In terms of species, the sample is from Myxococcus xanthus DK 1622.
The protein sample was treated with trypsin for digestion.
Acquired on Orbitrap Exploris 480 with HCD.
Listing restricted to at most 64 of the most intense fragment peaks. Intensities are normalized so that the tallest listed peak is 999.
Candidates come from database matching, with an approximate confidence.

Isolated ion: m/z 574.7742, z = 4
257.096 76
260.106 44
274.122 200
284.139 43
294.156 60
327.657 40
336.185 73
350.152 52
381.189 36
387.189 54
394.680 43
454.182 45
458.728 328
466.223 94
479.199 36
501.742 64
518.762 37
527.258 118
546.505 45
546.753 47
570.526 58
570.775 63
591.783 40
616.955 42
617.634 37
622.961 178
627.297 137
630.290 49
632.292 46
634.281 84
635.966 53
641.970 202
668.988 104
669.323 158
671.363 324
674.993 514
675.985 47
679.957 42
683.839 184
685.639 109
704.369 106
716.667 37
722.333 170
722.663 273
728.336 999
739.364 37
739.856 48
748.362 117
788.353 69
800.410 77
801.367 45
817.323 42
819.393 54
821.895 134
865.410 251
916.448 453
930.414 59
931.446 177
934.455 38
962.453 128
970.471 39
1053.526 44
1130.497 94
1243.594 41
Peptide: IC[+57.0215]VGHSFELAEHPDESANRK (confidence 99%)
PTMs: carbamidomethylation on C2 | Chemical formula: C97H150N30O33S | Theoretical neutral mass: 2295.0702 Da | Error: -1.1 ppm | Intensity explained: 61% | Cleavages seen: 14 of 19 | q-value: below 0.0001 | Protein match: Rhs element Vgr family protein (MXAN_4800, Q1D312) | Location: 303-322 | Observed mass: 2295.068 Da | Residues the ladder does not order: E15-K20
Assigned peaks:
y6: 704.37
y7: 819.39
y8: 916.45
y8²⁺: 458.73
y9²⁺: 527.26
y10²⁺: 591.78
y11²⁺: 627.30
y12²⁺: 683.84
y13²⁺: 748.36
y14²⁺: 821.90
y15²⁺: 865.41
y16³⁺: 622.96
y17²⁺: 962.45
y17³⁺: 641.97
y18³⁺: 674.99
y19³⁺: 728.34
y19⁴⁺: 546.51
b2: 274.12
b5²⁺: 284.14
b6²⁺: 327.66
b7: 801.37
b8: 930.41
internal C[+57.0215]V: 260.11
internal VGH: 294.16
internal VGHS: 381.19
y19⁴⁺ 13C: 546.75